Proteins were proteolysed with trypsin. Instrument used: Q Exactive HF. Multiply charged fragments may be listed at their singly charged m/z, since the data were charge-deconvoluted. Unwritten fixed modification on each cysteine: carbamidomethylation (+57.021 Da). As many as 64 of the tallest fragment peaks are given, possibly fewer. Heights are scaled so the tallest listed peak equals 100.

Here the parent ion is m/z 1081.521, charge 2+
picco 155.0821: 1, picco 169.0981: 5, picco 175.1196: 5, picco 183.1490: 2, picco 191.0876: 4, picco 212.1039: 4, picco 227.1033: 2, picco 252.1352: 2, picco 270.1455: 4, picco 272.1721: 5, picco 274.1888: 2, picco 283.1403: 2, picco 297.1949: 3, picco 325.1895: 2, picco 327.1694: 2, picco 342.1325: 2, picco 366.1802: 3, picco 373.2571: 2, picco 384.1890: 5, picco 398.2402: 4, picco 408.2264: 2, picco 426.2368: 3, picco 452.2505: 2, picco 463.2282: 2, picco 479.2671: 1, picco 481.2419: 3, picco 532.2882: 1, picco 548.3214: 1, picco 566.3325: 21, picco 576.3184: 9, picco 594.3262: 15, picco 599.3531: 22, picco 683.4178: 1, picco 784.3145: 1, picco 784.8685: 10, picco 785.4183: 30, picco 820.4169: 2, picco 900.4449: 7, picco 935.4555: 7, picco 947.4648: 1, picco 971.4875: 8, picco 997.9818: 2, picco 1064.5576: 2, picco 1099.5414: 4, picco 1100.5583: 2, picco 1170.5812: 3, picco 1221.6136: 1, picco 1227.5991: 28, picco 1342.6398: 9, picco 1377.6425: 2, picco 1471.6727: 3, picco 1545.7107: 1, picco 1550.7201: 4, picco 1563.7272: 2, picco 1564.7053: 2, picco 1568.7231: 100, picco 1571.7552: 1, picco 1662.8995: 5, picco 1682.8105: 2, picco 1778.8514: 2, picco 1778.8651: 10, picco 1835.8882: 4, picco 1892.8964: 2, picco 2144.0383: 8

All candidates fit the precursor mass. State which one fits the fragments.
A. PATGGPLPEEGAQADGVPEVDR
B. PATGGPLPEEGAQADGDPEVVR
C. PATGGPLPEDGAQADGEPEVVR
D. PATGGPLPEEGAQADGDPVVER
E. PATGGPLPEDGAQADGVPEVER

C: PATGGPLPEDGAQADGEPEVVR. Matched b and y ions by option: 15 for A, 18 for B, 26 for C, 16 for D and 23 for E.

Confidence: near certain, 99%
Interpreted peaks: 1568.7231 y(15)+, 785.4183 y(7)+, 1227.5991 y(12)+, 599.3531 y(5)+, 566.3325 a(7)+, 594.3262 b(7)+, 784.8685 y(15)++, 1342.6398 y(13)+, 576.3184 b(7)-H2O+, 971.4875 y(9)+, 900.4449 y(8)+, 935.4555 b(10)+, 175.1196 y(1)+, 169.0981 b(2)+, 384.1890 b(5)+, 1835.8882 y(18)+, 270.1455 b(3)+, 1550.7201 y(15)-H2O+, 212.1039 internal GGP, 1099.5414 y(10)+, 481.2419 b(6)+, 1471.6727 y(14)+, 1170.5812 y(11)+, 366.1802 b(5)-H2O+, 1377.6425 b(15)+, 227.1033 internal PE, 1892.8964 y(19)+, 327.1694 b(4)+, 342.1325 internal PED, 1778.8514 y(17)+, 274.1888 y(2)+, 325.1895 internal GGPL, 252.1352 b(3)-H2O+, 463.2282 b(6)-H2O+, 373.2571 y(3)+, 820.4169 b(9)+, 155.0821 internal GP